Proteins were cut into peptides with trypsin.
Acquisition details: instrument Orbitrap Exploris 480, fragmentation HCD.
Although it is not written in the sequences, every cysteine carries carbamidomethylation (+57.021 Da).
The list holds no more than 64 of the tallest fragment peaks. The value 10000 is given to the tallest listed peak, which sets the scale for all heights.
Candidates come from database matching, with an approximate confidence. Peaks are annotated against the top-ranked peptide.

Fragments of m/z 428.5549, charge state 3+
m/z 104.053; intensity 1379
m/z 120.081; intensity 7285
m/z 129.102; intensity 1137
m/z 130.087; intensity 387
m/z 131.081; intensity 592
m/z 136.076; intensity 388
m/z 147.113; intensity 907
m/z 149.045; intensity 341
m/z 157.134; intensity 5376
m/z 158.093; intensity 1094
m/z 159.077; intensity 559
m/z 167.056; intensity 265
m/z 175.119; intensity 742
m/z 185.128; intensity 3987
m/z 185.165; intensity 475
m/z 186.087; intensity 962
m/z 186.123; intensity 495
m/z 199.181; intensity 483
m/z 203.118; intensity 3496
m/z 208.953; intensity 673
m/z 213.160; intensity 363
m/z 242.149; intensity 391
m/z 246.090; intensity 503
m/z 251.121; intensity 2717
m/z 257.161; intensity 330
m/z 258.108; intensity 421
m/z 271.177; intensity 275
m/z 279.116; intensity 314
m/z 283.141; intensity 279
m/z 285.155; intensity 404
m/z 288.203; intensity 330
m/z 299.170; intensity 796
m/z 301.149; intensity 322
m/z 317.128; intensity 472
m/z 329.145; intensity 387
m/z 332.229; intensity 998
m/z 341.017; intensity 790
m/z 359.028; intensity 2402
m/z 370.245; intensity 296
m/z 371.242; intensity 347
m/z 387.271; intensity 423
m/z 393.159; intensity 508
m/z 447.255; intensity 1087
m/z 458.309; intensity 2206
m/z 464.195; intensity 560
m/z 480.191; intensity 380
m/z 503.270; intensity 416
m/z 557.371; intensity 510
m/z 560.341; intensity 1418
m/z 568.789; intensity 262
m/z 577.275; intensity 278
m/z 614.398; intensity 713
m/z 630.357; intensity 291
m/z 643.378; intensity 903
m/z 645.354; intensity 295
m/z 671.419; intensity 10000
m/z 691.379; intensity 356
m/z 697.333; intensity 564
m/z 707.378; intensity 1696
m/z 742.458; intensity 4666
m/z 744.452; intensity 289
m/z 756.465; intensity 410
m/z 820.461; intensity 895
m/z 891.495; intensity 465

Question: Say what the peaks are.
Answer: y1 +K = 147.11 | y3 +GK = 332.23 | y4 +D = 447.26 | y5 +L = 560.34 | y6 +M(+15.99) = 707.38 | y7 +I = 820.46 | y8 +A = 891.50 | y9++ +N = 503.27 | y10++ +M = 568.79 | b2 +FM = 279.12 | b3 +N = 393.16 | b4 +A = 464.20 | b5 +I = 577.28 | y1-H2O = 129.10 | y1-NH3 = 130.09 | y6-CH4SO = 643.38 | y7-CH4SO = 756.47 | a2 = 251.12 | internal DGK = 301.15 | internal MNA = 317.13 | immonium M = 104.05 | immonium F = 120.08

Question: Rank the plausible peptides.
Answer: FMNAIM(+15.99)LDGKK
ID confidence: 99%
Other possibilities: none close
Probable co-eluting peptide: LAGGVAVIR, charge 2, m/z 428.27; its peaks: y1 = 175.12 | b2 = 185.13 | b3 = 242.15 | y2 = 288.20 | b4 = 299.17 | y3 = 387.27 | y4 = 458.31 | y6 = 614.40 | y7 = 671.42 | y8 = 742.46